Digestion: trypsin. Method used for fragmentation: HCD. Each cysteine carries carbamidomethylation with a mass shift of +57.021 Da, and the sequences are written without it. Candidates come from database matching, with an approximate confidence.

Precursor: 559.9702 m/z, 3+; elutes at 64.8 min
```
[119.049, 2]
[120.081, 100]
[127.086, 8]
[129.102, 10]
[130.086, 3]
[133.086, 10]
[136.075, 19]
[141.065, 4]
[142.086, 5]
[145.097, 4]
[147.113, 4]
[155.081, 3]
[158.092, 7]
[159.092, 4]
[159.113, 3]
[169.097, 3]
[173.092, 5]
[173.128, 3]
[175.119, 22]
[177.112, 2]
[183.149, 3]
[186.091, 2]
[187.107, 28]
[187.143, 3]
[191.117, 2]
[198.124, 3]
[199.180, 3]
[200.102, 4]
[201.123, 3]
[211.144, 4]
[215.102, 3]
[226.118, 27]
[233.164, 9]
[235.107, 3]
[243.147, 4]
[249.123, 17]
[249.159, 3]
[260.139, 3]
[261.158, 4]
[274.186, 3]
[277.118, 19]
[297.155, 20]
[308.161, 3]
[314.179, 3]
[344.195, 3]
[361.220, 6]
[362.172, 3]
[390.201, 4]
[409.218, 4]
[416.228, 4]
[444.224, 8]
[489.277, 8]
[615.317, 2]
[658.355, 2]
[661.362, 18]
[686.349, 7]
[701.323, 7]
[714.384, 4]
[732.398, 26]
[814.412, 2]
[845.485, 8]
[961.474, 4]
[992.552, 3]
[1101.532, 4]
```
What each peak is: y1+ +R (175.119); y2+ +V (274.186); y3+ +S (361.220); y4+ +Q (489.277); y6+ +TA (661.362); y7+ +A (732.398); y8+ +I (845.485); y9+ +F (992.552); b2+ +FE (277.118); b3+ +L (390.201); b5+ +PQ (615.317); b6+ +A (686.349); y1-NH3+ (158.092); y3-NH3+ (344.195); y7-H2O+ (714.384); a2+ (249.123); a6+ (658.355); int. AT-CO (145.097); int. AT-H2O (155.081); int. SV-CO (159.113); int. SV-H2O (169.097); int. AT (173.092); int. LP-CO (183.149); int. SV (187.107); int. PQ-CO (198.124); int. QA (200.102); int. LP (211.144); int. PQ (226.118); int. FI-CO (233.164); int. FI (261.158); int. PQA (297.155); int. PQAF (444.224); imm(F) (120.081)
Candidate: FELPQAFIATAQSVR (99%)
Modifications: none; Molecular formula: C77H120N20O22; Calculated mass: 1676.8886 Da; Error: +0.1 ppm; Matched intensity: 74%; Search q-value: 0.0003; Observed mass: 1676.889 Da; Order not shown by the fragments: F1-E2, P4-Q5, T10-A11